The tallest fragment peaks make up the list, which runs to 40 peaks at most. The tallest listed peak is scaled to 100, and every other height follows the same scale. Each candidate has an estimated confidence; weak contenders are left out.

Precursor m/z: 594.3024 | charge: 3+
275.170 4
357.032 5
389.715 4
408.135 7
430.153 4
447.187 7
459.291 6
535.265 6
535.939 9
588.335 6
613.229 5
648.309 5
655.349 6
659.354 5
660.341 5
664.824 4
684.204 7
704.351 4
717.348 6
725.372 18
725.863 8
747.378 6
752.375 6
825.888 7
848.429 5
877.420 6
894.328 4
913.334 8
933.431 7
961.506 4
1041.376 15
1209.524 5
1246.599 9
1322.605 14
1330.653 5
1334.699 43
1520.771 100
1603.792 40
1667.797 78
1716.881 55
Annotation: 275.170 (y(2)), 459.291 (y(4)), 588.335 (y(5)), 1334.699 (y(11)), 725.372 (y(12) 2+), 1520.771 (y(13)), 1667.797 (y(14)), 447.187 (b(4)), 1322.605 (b(11)), 752.375 (y(13)-NH3 2+), 825.888 (y(14)-NH3 2+)
Best match: IM[+15.9949]ADIRAQYDELAQK
Estimated probability: 0.99
Lower-ranked matches: none found
PTMs: oxidation on M2
Chemical formula: C76H125N21O26S
Theoretical neutral mass: 1779.8825 Da
Explained intensity: 53%
Cleavages seen: 7 of 14
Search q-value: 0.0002
Measured neutral mass: 1779.885 Da
Residues the ladder does not order: I5-D10, L12-A13, Q14-K15

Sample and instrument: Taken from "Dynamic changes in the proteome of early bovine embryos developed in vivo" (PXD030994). The sample under study is from Bos taurus. Sample details: strain: Holstein (donor dams); material: pooled embryos; setting: developed in vivo; time: blastocyst. The digest was prepared with trypsin. Mass spectrometer used: timsTOF Pro.